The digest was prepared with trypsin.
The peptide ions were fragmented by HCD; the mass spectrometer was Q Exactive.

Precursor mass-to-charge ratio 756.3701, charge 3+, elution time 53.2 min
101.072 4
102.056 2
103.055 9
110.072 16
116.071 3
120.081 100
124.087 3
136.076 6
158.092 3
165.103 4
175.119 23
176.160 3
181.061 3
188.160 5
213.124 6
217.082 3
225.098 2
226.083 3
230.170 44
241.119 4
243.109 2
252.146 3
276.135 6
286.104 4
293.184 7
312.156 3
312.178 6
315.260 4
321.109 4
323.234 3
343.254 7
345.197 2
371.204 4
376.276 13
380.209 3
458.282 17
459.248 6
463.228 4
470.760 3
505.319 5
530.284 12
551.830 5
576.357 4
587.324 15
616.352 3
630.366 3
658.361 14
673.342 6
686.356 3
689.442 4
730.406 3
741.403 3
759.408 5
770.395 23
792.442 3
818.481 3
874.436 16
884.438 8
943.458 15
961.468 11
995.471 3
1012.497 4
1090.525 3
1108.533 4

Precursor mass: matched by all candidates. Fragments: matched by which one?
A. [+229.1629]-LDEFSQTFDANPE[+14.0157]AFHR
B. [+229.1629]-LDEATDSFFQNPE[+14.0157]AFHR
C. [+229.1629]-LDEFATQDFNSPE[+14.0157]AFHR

Candidate B: [+229.1629]-LDEATDSFFQNPE[+14.0157]AFHR. Matched b and y ions stand at 10 for A, 16 for B and 9 for C.

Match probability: 0.90
Peaks accounted for: immonium Q 101.072, immonium E 102.056, immonium H 110.072, immonium F 120.081, y1-NH3 158.092, y1 175.119, PE[+14.0157]-CO internal 213.124, TD internal 217.082, tag ion 230.170, PE[+14.0157] internal 241.119, QN internal 243.109, FQ internal 276.135, PE[+14.0157]A internal 312.156, y2 312.178, a1 315.260, b1 343.254, b2 458.282, y3 459.248, y4 530.284, b3 587.324, a4 630.366, b4 658.361, y5 673.342, b5-H2O 741.403, b5 759.408, y6 770.395, b6 874.436, y7 884.438, b7-H2O 943.458, b7 961.468, y8-NH3 995.471, y8 1012.497, b8-H2O 1090.525, b8 1108.533